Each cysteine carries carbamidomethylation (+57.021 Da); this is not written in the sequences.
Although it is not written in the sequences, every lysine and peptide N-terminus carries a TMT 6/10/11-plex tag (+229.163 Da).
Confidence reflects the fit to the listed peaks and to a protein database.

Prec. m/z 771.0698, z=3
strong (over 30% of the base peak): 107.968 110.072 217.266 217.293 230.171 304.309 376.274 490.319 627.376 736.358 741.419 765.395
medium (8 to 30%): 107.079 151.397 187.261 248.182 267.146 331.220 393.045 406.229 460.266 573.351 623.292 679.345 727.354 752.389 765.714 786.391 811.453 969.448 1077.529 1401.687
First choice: TEITHVGTCQDVNHNK (firm)
Modified residues: only the fixed ones; Molecular formula: C91[13C]8H161N27[15N]2O32S; Calculated mass: 2310.1792 Da; Share of listed intensity explained: 51%; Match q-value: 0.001; Protein's organism: Rattus norvegicus
Assigned peaks: 110.072 is imm H | 230.171 is tag ion | 331.220 is b1 | 376.274 is y1 | 406.229 is b5^2 | 460.266 is b2 | 490.319 is y2 | 573.351 is b3 | 627.376 is y3 | 727.354 is b11-H2O^2 | 736.358 is b11^2 | 741.419 is y4 | 765.395 is precursor-NH3^3 | 811.453 is b5 | 1401.687 is y10

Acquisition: The material is from Rattus norvegicus. Sample details: material: adenohypophysis; multiplexed conditions: negative control and GnRH (gonadorelin) treated. The sample was digested using trypsin. Tandem mass spectra were obtained on Q Exactive HF by means of HCD fragmentation.